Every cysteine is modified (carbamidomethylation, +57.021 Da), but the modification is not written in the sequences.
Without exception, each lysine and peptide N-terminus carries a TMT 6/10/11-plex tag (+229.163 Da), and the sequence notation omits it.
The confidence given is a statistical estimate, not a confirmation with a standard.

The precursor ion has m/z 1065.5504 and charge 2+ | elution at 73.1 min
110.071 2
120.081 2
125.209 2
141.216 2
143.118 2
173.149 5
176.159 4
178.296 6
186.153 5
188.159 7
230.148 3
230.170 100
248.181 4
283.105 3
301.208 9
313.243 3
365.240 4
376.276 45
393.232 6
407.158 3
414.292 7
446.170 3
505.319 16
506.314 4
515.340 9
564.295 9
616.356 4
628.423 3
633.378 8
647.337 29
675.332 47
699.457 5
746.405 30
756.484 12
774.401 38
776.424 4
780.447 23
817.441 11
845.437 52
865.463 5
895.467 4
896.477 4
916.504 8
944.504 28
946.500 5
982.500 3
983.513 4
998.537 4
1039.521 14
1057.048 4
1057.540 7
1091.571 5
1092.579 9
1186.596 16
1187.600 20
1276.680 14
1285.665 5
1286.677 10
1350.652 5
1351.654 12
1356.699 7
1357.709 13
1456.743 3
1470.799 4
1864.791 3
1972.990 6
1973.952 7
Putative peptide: YD[Dehydrated]GQVAVFGSDFQEK, 0.85
PTMs: dehydration on D2
Explained intensity: 70%
Cleavages seen: 12 of 14
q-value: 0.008
Organism: Mus musculus
Peak annotations:
* 120.081 = Imm-F
* 230.170 = whole tag
* 283.105 = int(D[Dehydrated]GQ)
* 365.240 = a1
* 376.276 = y1
* 393.232 = b1
* 407.158 = int(FGSD)
* 505.319 = y2
* 616.356 = y3-NH3
* 633.378 = y3
* 647.337 = a4
* 675.332 = b4
* 746.405 = a5
* 774.401 = b5
* 780.447 = y4
* 817.441 = a6
* 845.437 = b6
* 895.467 = y5
* 916.504 = a7
* 944.504 = b7
* 982.500 = y6
* 1039.521 = y7
* 1091.571 = b8
* 1186.596 = y8
* 1187.600 = y8 13C
* 1285.665 = y9
* 1350.652 = b11
* 1356.699 = y10

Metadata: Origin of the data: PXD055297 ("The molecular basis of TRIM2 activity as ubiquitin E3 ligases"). Organisms in this study: Homo sapiens and Mus musculus. The sample: method: TMT isobaric labelling, high pH reversed-phase fractionation, nanoLC-MS/MS DDA; fraction: fraction 11. Proteins were subjected to digestion with trypsin. Fragmentation method: HCD.